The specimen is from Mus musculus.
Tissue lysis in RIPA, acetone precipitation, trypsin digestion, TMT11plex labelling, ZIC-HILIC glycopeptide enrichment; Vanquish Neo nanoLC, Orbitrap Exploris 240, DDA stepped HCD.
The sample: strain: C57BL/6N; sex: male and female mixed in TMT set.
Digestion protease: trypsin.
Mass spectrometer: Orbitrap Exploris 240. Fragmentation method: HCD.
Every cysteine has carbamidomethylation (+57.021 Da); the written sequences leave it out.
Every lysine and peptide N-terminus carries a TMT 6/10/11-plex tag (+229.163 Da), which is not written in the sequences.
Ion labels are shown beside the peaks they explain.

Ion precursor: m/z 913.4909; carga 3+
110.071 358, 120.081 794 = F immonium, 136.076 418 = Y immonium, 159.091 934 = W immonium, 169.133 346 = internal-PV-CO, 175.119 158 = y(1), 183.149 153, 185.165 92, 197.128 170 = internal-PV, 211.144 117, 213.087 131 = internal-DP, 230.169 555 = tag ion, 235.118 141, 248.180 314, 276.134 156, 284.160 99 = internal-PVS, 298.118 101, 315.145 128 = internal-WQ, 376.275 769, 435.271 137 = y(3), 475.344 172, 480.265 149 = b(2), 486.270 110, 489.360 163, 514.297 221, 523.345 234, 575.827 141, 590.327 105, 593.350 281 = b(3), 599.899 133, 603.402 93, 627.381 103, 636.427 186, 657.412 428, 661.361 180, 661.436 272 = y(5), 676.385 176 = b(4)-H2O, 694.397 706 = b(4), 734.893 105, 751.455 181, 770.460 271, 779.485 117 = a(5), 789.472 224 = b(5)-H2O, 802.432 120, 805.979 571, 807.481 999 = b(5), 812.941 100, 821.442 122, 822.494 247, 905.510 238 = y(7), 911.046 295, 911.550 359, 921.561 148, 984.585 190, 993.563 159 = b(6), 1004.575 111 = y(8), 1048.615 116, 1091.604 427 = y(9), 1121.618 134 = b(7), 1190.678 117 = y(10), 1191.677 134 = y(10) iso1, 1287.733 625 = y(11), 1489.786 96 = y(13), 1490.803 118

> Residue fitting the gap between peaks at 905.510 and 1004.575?
The gap comes to 99.065. The residue that fits is valine (V), residue mass 99.068.

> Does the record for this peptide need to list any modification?
No, none to report.

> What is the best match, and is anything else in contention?
* YSLTLWQGASDPVSVEDLLFIR	99%

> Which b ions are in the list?
b2, b3, b4, b5, b6 and b7.

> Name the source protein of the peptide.
Protein FAM151A (Fam151a, Q8QZW3), residues 272 to 293.

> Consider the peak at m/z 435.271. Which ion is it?
m/z 435.271, ion y(3), the last 3 residues (FIR), charge 1+.